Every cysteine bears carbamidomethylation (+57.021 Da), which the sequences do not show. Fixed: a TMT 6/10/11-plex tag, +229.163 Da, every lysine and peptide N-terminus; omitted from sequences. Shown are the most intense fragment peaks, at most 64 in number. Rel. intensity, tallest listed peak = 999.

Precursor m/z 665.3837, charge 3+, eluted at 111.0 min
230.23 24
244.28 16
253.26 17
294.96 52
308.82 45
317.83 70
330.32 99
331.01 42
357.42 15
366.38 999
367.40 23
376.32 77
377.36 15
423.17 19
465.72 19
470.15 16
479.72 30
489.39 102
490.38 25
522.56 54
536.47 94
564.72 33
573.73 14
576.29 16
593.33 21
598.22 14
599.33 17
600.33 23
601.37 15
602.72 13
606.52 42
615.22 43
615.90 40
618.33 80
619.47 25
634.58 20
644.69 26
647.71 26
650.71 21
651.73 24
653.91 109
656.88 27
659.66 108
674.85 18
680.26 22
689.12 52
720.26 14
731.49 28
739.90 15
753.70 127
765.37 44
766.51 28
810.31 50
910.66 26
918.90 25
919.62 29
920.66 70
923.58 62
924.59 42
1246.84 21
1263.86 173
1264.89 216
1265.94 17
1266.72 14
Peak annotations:
376.32  y1 +K
489.39  y2 +L
618.33  y3 +E
765.37  y4 +F
923.58  y6 +GT
1263.86  y9 +NLL
331.01  b1 +T
308.82  b3²⁺ +RE
731.49  b4 +N[+0.9840]
366.38  b4²⁺
479.72  b6²⁺ +NL
536.47  b7²⁺ +L
564.72  b8²⁺ +G
689.12  b10²⁺ +TF
753.70  b11²⁺ +E
600.33  y3-H2O
659.66  parent-H2O³⁺
377.36  y1 isotope
490.38  y2 isotope
619.47  y3 isotope
766.51  y4 isotope
924.59  y6 isotope
Proposed sequence: TREN[+0.9840]NLLGTFELK
Conf.: very likely
Could also be: TRENN[+0.9840]LLGTFELK (long shot)
The peaks do not settle the modification site.
Modifications: deamidation on N4
Formula: C83[13C]8H150N20[15N]2O27
Cleavages seen: 10 of 12
Residues the ladder does not order: R2-E3, N5-L6

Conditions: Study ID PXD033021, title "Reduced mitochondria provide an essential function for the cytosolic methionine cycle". The biological source of the sample is Paratrimastix pyriformis. Conditions of this sample: material: cells; tmt channels: differential centrifugation subcellular fractions (LOPIT). For digestion, trypsin was used. MS instrument: Orbitrap Fusion | fragmentation: CID. Low-resolution MS/MS; allow 0.5 m/z on fragment masses.